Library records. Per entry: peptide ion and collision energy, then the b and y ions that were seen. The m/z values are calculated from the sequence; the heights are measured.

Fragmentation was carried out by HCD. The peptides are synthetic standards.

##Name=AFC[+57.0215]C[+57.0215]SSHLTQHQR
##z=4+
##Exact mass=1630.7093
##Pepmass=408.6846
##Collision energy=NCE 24
Ion m/z,RelativeIntensity,Annotation
175.119,45,y(1)
219.113,84,b(2)
220.622,31,y(3)²⁺
303.178,71,y(2)
307.167,12,y(7)³⁺
335.175,63,y(5)²⁺
336.177,8,y(8)³⁺
365.188,27,y(9)³⁺
379.143,21,b(3)
391.717,67,y(6)²⁺
418.532,165,y(10)³⁺
440.236,129,y(3)
460.246,87,y(7)²⁺
471.875,1000,y(11)³⁺
503.762,94,y(8)²⁺
520.898,201,y(12)³⁺
547.279,321,y(9)²⁺
568.295,82,y(4)
627.294,423,y(10)²⁺
669.343,176,y(5)
707.309,164,y(11)²⁺
782.427,70,y(6)
919.486,8,y(7)

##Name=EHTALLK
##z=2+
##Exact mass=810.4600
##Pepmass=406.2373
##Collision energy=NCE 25
Ion m/z,RelativeIntensity,Annotation
147.113,809,y(1)
260.197,334,y(2)
267.109,538,b(2)
341.716,600,y(6)²⁺
368.156,67,b(3)
373.281,155,y(3)
439.194,127,b(4)
444.318,272,y(4)
545.366,1000,y(5)
552.278,296,b(5)
665.362,121,b(6)
682.425,47,y(6)

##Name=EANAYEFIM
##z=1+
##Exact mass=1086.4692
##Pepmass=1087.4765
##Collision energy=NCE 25
Ion m/z,RelativeIntensity,Annotation
386.167,252,b(4)
549.230,639,b(5)
678.273,867,b(6)
825.341,1000,b(7)
938.425,574,b(8)

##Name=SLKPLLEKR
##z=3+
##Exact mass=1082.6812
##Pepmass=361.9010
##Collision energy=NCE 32
Ion m/z,RelativeIntensity,Annotation
152.111,8,y(2)²⁺
175.119,630,y(1)
201.123,116,b(2)
216.632,9,y(3)²⁺
270.181,15,b(5)²⁺
273.174,49,y(4)²⁺
303.214,793,y(2)
329.218,37,b(3)
329.716,61,y(5)²⁺
378.242,648,y(6)²⁺
426.271,117,b(4)
432.257,783,y(3)
442.290,287,y(7)²⁺
498.832,6,y(8)²⁺
539.355,247,b(5)
545.341,763,y(4)
652.439,19,b(6)
658.425,497,y(5)
755.477,1000,y(6)

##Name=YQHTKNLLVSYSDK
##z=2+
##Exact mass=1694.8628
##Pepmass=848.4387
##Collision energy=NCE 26
Ion m/z,RelativeIntensity,Annotation
147.113,68,y(1)
262.140,76,y(2)
292.129,98,b(2)
349.172,180,y(3)
429.188,229,b(3)
512.235,101,y(4)
530.236,122,b(4)
599.267,387,y(5)
658.331,66,b(5)
698.336,144,y(6)
702.878,1000,y(12)²⁺
717.872,28,b(12)²⁺
766.907,107,y(13)²⁺
772.374,31,b(6)
775.386,133,b(13)²⁺
811.420,79,y(7)
885.458,78,b(7)
924.504,50,y(8)
998.542,99,b(8)
1038.547,186,y(9)
1097.610,235,b(9)
1166.642,191,y(10)
1184.642,53,b(10)
1267.689,162,y(11)
1347.706,31,b(11)
1404.748,158,y(12)
1434.738,32,b(12)
1549.765,42,b(13)

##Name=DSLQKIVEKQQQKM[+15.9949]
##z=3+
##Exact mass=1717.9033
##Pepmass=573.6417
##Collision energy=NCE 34
Ion m/z,RelativeIntensity,Annotation
166.053,700,y(1)
203.066,368,b(2)
286.656,12,b(5)²⁺
294.148,350,y(2)
316.150,161,b(3)
339.666,55,y(5)²⁺
392.732,14,b(7)²⁺
403.713,178,y(6)²⁺
422.207,131,y(3)
444.209,193,b(4)
468.234,151,y(7)²⁺
517.769,240,y(8)²⁺
521.301,23,b(9)²⁺
550.265,156,y(4)
572.304,115,b(5)
574.311,1000,y(9)²⁺
585.330,102,b(10)²⁺
638.358,653,y(10)²⁺
649.359,75,b(11)²⁺
678.324,172,y(5)
685.388,428,b(6)
702.387,376,y(11)²⁺
713.388,94,b(12)²⁺
758.929,230,y(12)²⁺
777.436,198,b(13)²⁺
784.456,182,b(7)
802.445,27,y(13)²⁺
806.419,142,y(6)
913.499,131,b(8)
935.461,151,y(7)
1034.530,102,y(8)
1041.594,42,b(9)
1147.614,57,y(9)

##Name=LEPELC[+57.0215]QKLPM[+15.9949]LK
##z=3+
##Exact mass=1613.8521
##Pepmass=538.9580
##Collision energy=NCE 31
Ion m/z,RelativeIntensity,Annotation
147.113,32,y(1)
243.134,299,b(2)
260.197,33,y(2)
340.187,63,b(3)
407.232,15,y(3)
504.285,275,y(4)
517.280,51,y(8)²⁺
573.822,172,y(9)²⁺
582.313,6,b(5)
617.369,68,y(5)
638.344,123,y(10)²⁺
686.870,1000,y(11)²⁺
745.464,47,y(6)
751.391,18,y(12)²⁺
873.523,35,y(7)
1033.553,49,y(8)
1146.637,33,y(9)
1275.680,5,y(10)

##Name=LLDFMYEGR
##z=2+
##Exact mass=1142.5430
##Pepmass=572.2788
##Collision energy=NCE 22
Ion m/z,RelativeIntensity,Annotation
227.175,323,b(2)
232.140,22,y(2)
342.202,187,b(3)
361.183,55,y(3)
489.271,42,b(4)
515.737,39,y(8)²⁺
524.246,221,y(4)
620.311,67,b(5)
655.287,216,y(5)
802.355,216,y(6)
917.382,1000,y(7)
1030.466,99,y(8)

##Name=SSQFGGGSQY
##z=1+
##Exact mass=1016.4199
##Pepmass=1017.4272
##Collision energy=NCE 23
Ion m/z,RelativeIntensity,Annotation
303.130,50,b(3)
310.140,93,y(2)
397.172,62,y(3)
450.198,115,b(4)
454.193,41,y(4)
507.220,110,b(5)
511.215,210,y(5)
564.241,156,b(6)
568.236,980,y(6)
621.263,327,b(7)
708.295,582,b(8)
715.305,874,y(7)
836.353,1000,b(9)
843.363,355,y(8)
930.395,40,y(9)

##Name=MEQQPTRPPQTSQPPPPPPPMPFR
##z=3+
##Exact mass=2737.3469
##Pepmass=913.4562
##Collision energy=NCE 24
Ion m/z,RelativeIntensity,Annotation
175.119,27,y(1)
389.149,27,b(3)
421.223,37,y(7)²⁺
469.749,60,y(8)²⁺
517.208,38,b(4)
518.276,185,y(9)²⁺
566.802,108,y(10)²⁺
615.329,1000,y(11)²⁺
691.330,27,b(12)²⁺
755.359,123,b(13)²⁺
803.886,114,b(14)²⁺
841.439,33,y(7)
852.412,60,b(15)²⁺
871.409,108,b(7)
934.480,76,y(17)²⁺
938.492,73,y(8)
949.465,27,b(17)²⁺
1035.544,85,y(9)
1111.581,117,y(20)²⁺
1132.597,171,y(10)
1175.610,22,y(21)²⁺
1229.650,167,y(11)
1381.653,33,b(12)
1509.711,484,b(13)

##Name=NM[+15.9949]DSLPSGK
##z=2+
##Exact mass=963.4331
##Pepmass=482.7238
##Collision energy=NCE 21
Ion m/z,RelativeIntensity,Annotation
147.113,25,y(1)
204.134,58,y(2)
262.086,542,b(2)
291.166,103,y(3)
377.113,118,b(3)
388.219,972,y(4)
425.702,275,y(8)²⁺
464.145,87,b(4)
501.303,130,y(5)
577.229,117,b(5)
588.335,321,y(6)
674.281,9,b(6)
703.362,1000,y(7)
818.335,8,b(8)
850.398,33,y(8)

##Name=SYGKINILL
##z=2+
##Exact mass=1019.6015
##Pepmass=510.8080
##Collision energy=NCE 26
Ion m/z,RelativeIntensity,Annotation
132.102,134,y(1)
245.186,141,y(2)
251.103,84,b(2)
308.124,5,b(3)
332.177,18,b(6)²⁺
358.270,2,y(3)
388.719,108,b(7)²⁺
436.219,9,b(4)
445.261,31,b(8)²⁺
467.292,3,y(8)²⁺
472.313,3,y(4)
549.303,30,b(5)
663.346,178,b(6)
713.492,6,y(6)
770.513,256,y(7)
776.430,1000,b(7)
889.514,165,b(8)
933.577,6,y(8)